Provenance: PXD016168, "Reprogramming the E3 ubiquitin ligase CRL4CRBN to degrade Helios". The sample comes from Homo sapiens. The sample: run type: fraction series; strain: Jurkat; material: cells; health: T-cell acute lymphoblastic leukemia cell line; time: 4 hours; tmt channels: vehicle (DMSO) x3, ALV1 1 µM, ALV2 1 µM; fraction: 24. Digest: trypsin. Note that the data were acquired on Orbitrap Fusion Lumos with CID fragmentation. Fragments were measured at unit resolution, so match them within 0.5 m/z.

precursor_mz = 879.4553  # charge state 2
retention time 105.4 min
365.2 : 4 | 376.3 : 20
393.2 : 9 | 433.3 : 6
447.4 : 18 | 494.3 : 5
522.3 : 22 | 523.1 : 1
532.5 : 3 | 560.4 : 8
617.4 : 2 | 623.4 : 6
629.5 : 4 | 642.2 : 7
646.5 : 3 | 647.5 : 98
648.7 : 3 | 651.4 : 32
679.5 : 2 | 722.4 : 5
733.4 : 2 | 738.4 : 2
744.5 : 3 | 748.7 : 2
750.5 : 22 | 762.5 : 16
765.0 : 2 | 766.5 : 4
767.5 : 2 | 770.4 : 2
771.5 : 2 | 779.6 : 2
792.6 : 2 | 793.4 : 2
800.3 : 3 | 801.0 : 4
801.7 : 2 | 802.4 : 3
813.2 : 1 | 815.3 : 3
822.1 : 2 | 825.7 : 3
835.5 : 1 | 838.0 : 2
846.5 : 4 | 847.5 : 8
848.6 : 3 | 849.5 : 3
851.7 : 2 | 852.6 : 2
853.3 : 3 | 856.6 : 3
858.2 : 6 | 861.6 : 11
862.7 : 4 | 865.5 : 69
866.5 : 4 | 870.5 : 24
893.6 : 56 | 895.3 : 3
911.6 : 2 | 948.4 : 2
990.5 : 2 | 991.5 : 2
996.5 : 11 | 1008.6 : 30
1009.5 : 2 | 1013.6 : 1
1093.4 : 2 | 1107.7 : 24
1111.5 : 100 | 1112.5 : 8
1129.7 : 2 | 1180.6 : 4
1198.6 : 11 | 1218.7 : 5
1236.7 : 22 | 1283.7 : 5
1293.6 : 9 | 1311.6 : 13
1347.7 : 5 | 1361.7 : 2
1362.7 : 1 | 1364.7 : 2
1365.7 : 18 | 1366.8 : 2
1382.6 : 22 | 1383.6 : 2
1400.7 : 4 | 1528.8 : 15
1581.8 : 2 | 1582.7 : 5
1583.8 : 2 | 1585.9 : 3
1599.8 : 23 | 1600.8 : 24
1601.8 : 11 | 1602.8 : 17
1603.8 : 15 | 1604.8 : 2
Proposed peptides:
  (+229.16)-YEEVDMDSLAK(+229.16): confident, 99%
Modified residues: a TMT 6/10/11-plex tag on the N-terminus and a TMT 6/10/11-plex tag on K11
Calculated monoisotopic mass: 1756.8959 Da
Cleavages seen: 10 of 10
Taxon: Homo sapiens
Neutral mass: 1756.896 Da
Stretches of unproven order: none
Fragment assignments: 365.2 -> a1, 376.3 -> y1, 393.2 -> b1, 447.4 -> y2, 494.3 -> a2, 522.3 -> b2, 523.1 -> b2 iso1, 560.4 -> y3, 623.4 -> a3, 629.5 -> y4-H2O, 647.5 -> y4, 648.7 -> y4 iso1, 651.4 -> b3, 722.4 -> a4, 744.5 -> y5-H2O, 750.5 -> b4, 762.5 -> y5, 847.5 -> b5-H2O, 848.6 -> b5-H2O iso1, 865.5 -> b5, 866.5 -> b5 iso1, 870.5 -> p-H2O 2+, 893.6 -> y6, 991.5 -> y7-NH3, 996.5 -> b6, 1008.6 -> y7, 1009.5 -> y7 iso1, 1107.7 -> y8, 1111.5 -> b7, 1112.5 -> b7 iso1, 1180.6 -> b8-H2O, 1198.6 -> b8, 1218.7 -> y9-H2O, 1236.7 -> y9, 1283.7 -> a9, 1293.6 -> b9-H2O, 1311.6 -> b9, 1347.7 -> y10-H2O, 1365.7 -> y10, 1366.8 -> y10 iso1, 1382.6 -> b10, 1383.6 -> b10 iso1